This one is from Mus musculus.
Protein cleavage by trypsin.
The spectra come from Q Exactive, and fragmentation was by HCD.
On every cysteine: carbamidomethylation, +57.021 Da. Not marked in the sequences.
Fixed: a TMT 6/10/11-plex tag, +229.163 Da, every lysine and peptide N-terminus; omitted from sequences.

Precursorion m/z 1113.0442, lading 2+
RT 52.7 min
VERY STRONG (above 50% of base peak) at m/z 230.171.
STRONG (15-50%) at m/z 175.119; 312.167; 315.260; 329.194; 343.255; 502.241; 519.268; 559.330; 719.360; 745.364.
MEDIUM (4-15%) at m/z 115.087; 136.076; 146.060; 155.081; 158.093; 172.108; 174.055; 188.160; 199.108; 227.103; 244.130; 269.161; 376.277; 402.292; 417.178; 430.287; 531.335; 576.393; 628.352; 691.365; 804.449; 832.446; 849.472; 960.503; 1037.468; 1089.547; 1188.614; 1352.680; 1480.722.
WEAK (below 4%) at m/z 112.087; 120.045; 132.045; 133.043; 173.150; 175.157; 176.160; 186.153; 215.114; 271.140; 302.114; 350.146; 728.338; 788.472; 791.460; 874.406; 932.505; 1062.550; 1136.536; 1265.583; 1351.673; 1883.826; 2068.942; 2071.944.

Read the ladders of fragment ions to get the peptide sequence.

The 2+ precursor at m/z 1113.0442 corresponds to a neutral mass of 2224.074 Da.

y ladder from the C-terminus, baseline water + proton = 19.018:
y1 175.119: +156.101 = R
y3 329.194: +154.075 = tentatively G + P, order unknown
y4 519.268: +190.074 = W(+3.99)
y6 745.364: +226.096 = tentatively E + P, order unknown
y7 874.406: +129.042 = E
y8 1037.468: +163.062 = Y
y9 1136.536: +99.068 = V
y10 1265.583: +129.047 = E
From the last y ion to the whole peptide (MH+): 959.50 = a gap of unknown composition

The b series goes from the N-terminus, and its starting value is a proton (1.007):
b1 343.255: +342.248 = L/I with the terminal +229.16
b2 430.287: +87.032 = S
b3 559.330: +129.043 = E
b4 719.360: +160.030 = C(+57.02)
b5 832.446: +113.086 = L/I
b6 960.503: +128.057 = Q
b7 1089.547: +129.044 = E
b8 1188.614: +99.067 = V
b9 1351.673: +163.059 = Y
b10 1480.722: +129.049 = E

So far the sequence reads LSECLQEVYE[gap 226.096]W[Trp->Kynurenin][gap 154.075]R, with masses in place of the unread parts. Leu and Ile weigh the same, so both are written L.

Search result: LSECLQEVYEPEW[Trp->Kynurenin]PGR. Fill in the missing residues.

- PE: calculated 226.095, observed 226.096
- PG: calculated 154.074, observed 154.075
Total: 2224.067 Da calculated, 2224.074 Da from the precursor.

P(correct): 90%
Fragment assignments: 175.119 [y1]; 329.194 [y3]; 519.268 [y4]; 745.364 [y6]; 874.406 [y7]; 1037.468 [y8]; 1136.536 [y9]; 1265.583 [y10]; 343.255 [b1]; 430.287 [b2]; 559.330 [b3]; 719.360 [b4]; 832.446 [b5]; 960.503 [b6]; 1089.547 [b7]; 1188.614 [b8]; 1351.673 [b9]; 1480.722 [b10]; 158.093 [y1-NH3]; 215.114 [y2-NH3]; 312.167 [y3-NH3]; 502.241 [y4-NH3]; 728.338 [y6-NH3]; 315.260 [a1]; 402.292 [a2]; 531.335 [a3]; 691.365 [a4]; 804.449 [a5]; 932.505 [a6]; 155.081 [internal PG]; 199.108 [internal EP-CO]; 227.103 [internal EP]; 417.178 [internal PEW[Trp->Kynurenin]]; 112.087 [imm R-NH3]; 133.043 [imm C(cam)]; 136.076 [imm Y]; 230.171 [cleaved tag]; 1352.680 [b9 isotope]